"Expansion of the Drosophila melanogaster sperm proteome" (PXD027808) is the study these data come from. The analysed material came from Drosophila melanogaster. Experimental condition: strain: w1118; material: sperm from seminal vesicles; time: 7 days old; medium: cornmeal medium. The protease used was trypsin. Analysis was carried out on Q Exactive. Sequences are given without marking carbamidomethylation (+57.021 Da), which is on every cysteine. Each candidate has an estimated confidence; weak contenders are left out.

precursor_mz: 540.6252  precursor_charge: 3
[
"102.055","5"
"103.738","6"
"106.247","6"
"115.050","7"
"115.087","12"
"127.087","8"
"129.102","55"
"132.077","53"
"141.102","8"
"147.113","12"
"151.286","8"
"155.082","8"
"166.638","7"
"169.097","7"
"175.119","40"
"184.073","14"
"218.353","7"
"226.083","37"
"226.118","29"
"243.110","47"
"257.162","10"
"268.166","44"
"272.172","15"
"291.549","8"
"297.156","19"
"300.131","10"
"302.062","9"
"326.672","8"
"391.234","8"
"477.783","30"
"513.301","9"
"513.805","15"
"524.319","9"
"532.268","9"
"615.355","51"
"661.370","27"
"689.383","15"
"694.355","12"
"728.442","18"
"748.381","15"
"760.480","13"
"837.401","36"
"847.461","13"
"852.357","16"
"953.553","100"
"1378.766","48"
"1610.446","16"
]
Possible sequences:
#1 NQGPAQAPQISQKPR 99%
Formula: C68H114N24O22
Mass error: -0.1 ppm
Bonds covered: 7 of 14
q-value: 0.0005
Precursor neutral mass: 1618.854 Da
Order taken from the database: N1-Q2, P4-A7, P8-Q9, S11-K13
Identified fragments: 175.12 -> y(1), 226.08 -> b(2)-NH3, 226.12 -> int GPA, 243.11 -> b(2), 272.17 -> y(2), 297.16 -> int PAQ, 300.13 -> b(3), 615.36 -> y(5), 689.38 -> y(13)^2, 728.44 -> y(6), 953.55 -> y(8)